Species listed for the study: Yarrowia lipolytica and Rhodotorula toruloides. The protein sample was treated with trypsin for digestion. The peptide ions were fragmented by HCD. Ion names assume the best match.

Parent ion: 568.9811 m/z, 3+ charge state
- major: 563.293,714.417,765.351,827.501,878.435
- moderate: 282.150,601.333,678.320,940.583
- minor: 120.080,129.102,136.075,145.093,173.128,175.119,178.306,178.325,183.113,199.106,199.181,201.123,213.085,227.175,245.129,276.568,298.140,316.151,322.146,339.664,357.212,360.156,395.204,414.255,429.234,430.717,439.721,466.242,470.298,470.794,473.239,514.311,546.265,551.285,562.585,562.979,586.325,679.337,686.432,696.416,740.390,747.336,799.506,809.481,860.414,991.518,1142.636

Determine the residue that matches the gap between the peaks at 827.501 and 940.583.
With a residue mass of 113.084, leucine or isoleucine (L/I) matches the gap of 113.082.

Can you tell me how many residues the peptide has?
Length: 15 residues.

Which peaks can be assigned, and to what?
175.119 = y1; 395.204 = y3; 466.242 = y4; 563.293 = y5; 282.150 = y5²⁺; 678.320 = y6; 339.664 = y6²⁺; 765.351 = y7; 878.435 = y8; 439.721 = y8²⁺; 991.518 = y9; 357.212 = b3; 601.333 = b5; 714.417 = b6; 827.501 = b7; 414.255 = b7²⁺; 940.583 = b8; 470.794 = b8²⁺; 514.311 = b9²⁺; 1142.636 = b10; 546.265 = y5-NH3; 747.336 = y7-H2O; 430.717 = y8-H2O²⁺; 799.506 = a7; 562.979 = prec-H2O³⁺; 173.128 = internal-LS-CO; 183.113 = internal-LS-H2O; 199.181 = internal-LI-CO; 201.123 = internal-LS; 213.085 = internal-DP; 227.175 = internal-LI; 245.129 = internal-PF; 298.140 = internal-LSD-H2O; 316.151 = internal-LSD; 360.156 = internal-DPF; 429.234 = internal-ILSD; 473.239 = internal-LDPF; 120.080 = imm. F; 136.075 = imm. Y

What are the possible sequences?
KLDPFLILSDPAGYR (very high)

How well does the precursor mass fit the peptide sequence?
Against the calculated m/z of 568.9822, the error is -1.9 ppm.

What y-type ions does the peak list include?
y1, y3, y4, y5, y6, y7, y8 and y9.

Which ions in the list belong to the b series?
b3, b5, b6, b7, b8, b9 and b10.